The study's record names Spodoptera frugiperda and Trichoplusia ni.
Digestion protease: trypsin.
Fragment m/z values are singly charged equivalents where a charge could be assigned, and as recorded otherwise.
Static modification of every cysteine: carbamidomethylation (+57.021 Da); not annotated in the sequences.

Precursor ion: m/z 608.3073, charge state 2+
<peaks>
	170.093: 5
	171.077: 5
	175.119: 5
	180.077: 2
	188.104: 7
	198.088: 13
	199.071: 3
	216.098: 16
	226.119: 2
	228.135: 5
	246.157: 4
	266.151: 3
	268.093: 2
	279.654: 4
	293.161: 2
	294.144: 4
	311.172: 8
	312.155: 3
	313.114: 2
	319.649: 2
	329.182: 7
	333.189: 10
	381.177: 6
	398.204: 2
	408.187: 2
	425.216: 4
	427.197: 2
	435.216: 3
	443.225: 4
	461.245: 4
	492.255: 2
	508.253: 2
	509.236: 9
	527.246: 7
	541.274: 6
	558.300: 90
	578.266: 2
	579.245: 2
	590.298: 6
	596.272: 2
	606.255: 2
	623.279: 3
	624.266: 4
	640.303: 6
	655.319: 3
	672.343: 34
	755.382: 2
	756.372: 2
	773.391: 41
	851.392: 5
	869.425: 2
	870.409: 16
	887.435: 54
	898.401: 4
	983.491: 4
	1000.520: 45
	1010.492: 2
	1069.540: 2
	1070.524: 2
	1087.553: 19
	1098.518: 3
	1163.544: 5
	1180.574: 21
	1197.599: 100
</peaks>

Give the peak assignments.
175.119  y1
188.104  a2
198.088  b2-H2O
199.071  b2-NH3
216.098  b2
226.119  internal PQ
228.135  internal LN
246.157  y2
279.654  y5^2+
311.172  b3-H2O
312.155  b3-NH3
329.182  b3
333.189  y3
425.216  b4-H2O
427.197  internal NTNP
435.216  y8-H2O^2+
443.225  b4
461.245  y4
527.246  b5-NH3
541.274  y5-NH3
558.300  y5
640.303  b6-H2O
655.319  y6-NH3
672.343  y6
756.372  y7-NH3
773.391  y7
869.425  y8-H2O
870.409  y8-NH3
887.435  y8
983.491  y9-NH3
1000.520  y9
1069.540  y10-H2O
1070.524  y10-NH3
1087.553  y10

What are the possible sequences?
1) QSLNTNPQSAR - 0.99